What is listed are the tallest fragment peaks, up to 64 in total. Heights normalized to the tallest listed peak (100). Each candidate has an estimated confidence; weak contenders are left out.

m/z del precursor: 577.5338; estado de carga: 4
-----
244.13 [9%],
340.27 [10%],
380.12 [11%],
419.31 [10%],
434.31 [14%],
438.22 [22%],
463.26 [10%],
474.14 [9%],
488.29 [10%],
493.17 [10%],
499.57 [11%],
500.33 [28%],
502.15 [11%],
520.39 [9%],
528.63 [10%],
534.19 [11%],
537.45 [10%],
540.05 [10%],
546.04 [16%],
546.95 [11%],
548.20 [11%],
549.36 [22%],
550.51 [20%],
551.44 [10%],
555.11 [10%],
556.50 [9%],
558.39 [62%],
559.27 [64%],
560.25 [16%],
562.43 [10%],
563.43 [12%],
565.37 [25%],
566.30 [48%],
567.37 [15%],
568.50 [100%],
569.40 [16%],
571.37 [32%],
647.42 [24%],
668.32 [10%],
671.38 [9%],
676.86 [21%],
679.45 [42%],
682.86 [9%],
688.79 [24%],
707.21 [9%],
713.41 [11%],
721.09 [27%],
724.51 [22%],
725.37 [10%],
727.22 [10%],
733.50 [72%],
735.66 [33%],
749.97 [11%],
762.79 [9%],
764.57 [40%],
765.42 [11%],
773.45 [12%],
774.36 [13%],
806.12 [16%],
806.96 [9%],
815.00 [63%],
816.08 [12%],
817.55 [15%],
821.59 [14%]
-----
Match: RYVC[+57.0215]SNSFSHNLYLQGHPK
Assignment confidence: 99%
Calculated monoisotopic mass: 2306.1015 Da | Bonds covered: 11 of 18
Fragment assignments: 244.13 y2, 419.31 b3, 434.31 b7(2+), 438.22 y4, 566.30 y5, 567.37 y5 iso1, 647.42 y11(2+), 676.86 b11(2+), 679.45 y6, 733.50 b12(2+), 764.57 y13(2+), 815.00 b13(2+), 821.59 y14(2+)

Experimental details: The sample: run type: standard; material: synthetic tryptic peptide pool. Fragment spectra were generated by CID and measured on Orbitrap Fusion ETD. Fragments were measured at unit resolution, so match them within 0.5 m/z. Sample: chemically synthesised peptides.